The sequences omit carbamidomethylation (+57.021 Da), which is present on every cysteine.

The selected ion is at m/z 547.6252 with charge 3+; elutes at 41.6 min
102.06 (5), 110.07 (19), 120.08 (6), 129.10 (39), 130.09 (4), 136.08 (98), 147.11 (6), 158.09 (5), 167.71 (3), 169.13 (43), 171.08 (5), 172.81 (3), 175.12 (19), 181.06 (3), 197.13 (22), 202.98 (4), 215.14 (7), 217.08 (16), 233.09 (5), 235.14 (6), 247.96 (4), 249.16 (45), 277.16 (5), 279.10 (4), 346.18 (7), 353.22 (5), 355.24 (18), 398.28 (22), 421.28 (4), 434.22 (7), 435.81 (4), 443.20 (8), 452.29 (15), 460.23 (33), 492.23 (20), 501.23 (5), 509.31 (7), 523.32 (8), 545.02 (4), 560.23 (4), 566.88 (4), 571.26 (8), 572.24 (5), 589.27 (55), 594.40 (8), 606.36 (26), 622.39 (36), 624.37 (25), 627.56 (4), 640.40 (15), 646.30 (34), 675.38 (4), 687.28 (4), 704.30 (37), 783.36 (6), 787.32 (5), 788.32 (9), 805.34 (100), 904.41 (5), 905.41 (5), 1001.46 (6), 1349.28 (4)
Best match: ELKVGIPVTDENGNR (confidence 99%)
Modifications: none
Elemental formula: C69H117N21O25
Precursor error: +0.5 ppm
Share of listed intensity explained: 53%
Bond coverage: 8 of 14
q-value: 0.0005
From protein: Sideroflexin-1 (SFXN1, Q9H9B4)
Organism: Homo sapiens
Precursor neutral mass: 1639.854 Da
Residues whose order the peaks leave open: E1-I6, G13-N14
Peak annotations:
102.06	a1
158.09	y1-NH3
169.13	int(PV-CO)
175.12	y1
197.13	int(PV)
215.14	a2
217.08	int(TD)
346.18	y3
353.22	b3-H2O
398.28	int(LKVG)
452.29	b4-H2O
460.23	y4
492.23	y9-H2O^2+
501.23	y9^2+
509.31	b5-H2O
571.26	y5-H2O
572.24	y5-NH3
589.27	y5
622.39	b6-H2O
640.40	b6
704.30	y6
788.32	y7-NH3
805.34	y7
904.41	y8
1001.46	y9

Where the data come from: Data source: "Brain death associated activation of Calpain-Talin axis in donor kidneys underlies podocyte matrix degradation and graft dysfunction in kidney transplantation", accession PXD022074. The biological source of the sample is Homo sapiens. Sample conditions: run type: fraction series; material: kidney cortex biopsy, pooled; fraction: gel slice 17. The proteins underwent trypsin digestion. The instrument used was Q Exactive HF.